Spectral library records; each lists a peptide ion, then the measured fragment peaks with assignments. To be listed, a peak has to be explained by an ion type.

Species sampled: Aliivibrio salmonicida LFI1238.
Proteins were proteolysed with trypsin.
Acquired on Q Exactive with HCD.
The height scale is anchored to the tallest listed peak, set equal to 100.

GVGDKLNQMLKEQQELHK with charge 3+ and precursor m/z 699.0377
• 147.113, 61 [y1]
• 157.097, 78 [b2]
• 266.161, 67 [y2-18]
• 284.171, 100 [y2]
• 397.255, 37 [y3]
• 526.297, 22 [y4]
• 570.325, 23 [b6]
• 647.008, 33 [y16^3]
• 647.339, 44 [y16^3+i]
• 684.366, 20 [b7]
• 693.031, 20 [prec-18^3]
• 693.366, 32 [prec-17^3]
• 763.390, 24 [y12^2]
• 764.397, 29 [y6-18]
• 782.414, 28 [y6]
• 812.425, 66 [b8]
• 819.933, 32 [y13^2]
• 883.985, 34 [y14^2]
• 893.445, 39 [y7-18]
• 897.458, 27 [b16-18^2]
• 906.463, 28 [b16^2]
• 911.458, 89 [y7]
• 943.470, 41 [b9]
• 970.005, 65 [y16^2]
• 1039.553, 64 [y8]
• 1056.544, 40 [b10]
• 1152.635, 30 [y9]
Posterior probability: 99%